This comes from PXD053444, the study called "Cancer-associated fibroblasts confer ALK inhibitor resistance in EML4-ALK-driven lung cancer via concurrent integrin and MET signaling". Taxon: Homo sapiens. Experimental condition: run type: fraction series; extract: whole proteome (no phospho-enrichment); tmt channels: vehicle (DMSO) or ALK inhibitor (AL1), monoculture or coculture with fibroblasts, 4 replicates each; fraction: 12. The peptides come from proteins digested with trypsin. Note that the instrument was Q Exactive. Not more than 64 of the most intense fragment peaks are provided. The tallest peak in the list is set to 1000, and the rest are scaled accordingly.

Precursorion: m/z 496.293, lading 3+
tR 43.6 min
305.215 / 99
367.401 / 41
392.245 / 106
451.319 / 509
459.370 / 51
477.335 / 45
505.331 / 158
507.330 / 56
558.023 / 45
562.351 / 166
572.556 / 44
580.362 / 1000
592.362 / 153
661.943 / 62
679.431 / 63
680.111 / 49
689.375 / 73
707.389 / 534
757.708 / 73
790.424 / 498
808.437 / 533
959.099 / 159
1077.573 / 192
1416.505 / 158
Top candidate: (tmtpro)-SLSDTVEK(tmtpro)
Conf.: 99%
PTMs: a TMTpro tag on the N-terminus and a TMTpro tag on K8
Molecular formula: C52[13C]14H113N11[15N]4O22
Theoretical neutral mass: 1485.8536 Da
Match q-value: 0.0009
Protein's organism: Homo sapiens
Neutral mass: 1485.857 Da
Peak labels: 580.362 (y2); 707.389 (b4); 808.437 (b5); 451.319 (y1); 790.424 (b5-H2O); 562.351 (y2-H2O); 505.331 (b2); 592.362 (b3); 392.245 (b1); 305.215 (whole tag); 689.375 (b4-H2O); 679.431 (y3); 477.335 (a2)